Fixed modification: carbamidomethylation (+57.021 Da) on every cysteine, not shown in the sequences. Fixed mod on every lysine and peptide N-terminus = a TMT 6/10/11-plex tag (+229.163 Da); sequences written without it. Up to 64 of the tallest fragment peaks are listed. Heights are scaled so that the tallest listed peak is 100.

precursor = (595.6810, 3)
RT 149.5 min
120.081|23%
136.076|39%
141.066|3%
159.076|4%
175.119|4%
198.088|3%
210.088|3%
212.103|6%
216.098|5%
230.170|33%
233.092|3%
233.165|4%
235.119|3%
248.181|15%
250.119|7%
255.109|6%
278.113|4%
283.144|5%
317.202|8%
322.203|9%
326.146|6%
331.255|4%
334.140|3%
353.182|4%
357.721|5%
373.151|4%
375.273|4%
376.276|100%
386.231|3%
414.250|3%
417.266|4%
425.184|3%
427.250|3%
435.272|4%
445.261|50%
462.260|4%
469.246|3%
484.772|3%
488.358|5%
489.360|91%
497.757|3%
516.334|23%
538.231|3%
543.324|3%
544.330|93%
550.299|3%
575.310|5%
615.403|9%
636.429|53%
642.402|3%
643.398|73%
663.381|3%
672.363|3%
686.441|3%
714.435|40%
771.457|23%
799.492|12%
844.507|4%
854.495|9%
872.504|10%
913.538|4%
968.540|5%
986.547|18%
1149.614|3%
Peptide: SQVVAGTNYFIK
Est. probability: 99%
Lower-ranked matches: none
Mods: only the fixed ones
Calculated mass: 1784.0238 Da
Cleavages seen: 11 of 11
From protein: Cystatin-B (CSTB, P04080)
Taxon: Homo sapiens
Assigned peaks:
  376.28 y1
  544.33 b3
  489.36 y2
  643.40 b4
  636.43 y3
  445.26 b2
  714.44 b5
  136.08 Imm-Y
  230.17 whole tag
  516.33 a3
  771.46 b6
  120.08 Imm-F
  986.55 b8
  799.49 y4
  872.50 b7
  615.40 a4
  854.50 b7-18
  317.20 b1
  250.12 internal-NY-28
  216.10 internal-TN
  968.54 b8-18
  417.27 a2
  159.08 internal-GT
  278.11 internal-NY
  844.51 a7
  913.54 y5
  686.44 a5
  427.25 b2-18
  198.09 internal-TN-18
  1149.61 b9
  425.18 internal-NYF
  141.07 internal-GT-18

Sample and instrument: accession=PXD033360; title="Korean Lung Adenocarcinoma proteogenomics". Taxonomy: Homo sapiens. The proteins underwent trypsin digestion. Fragmentation was carried out by HCD, with Q Exactive as the instrument.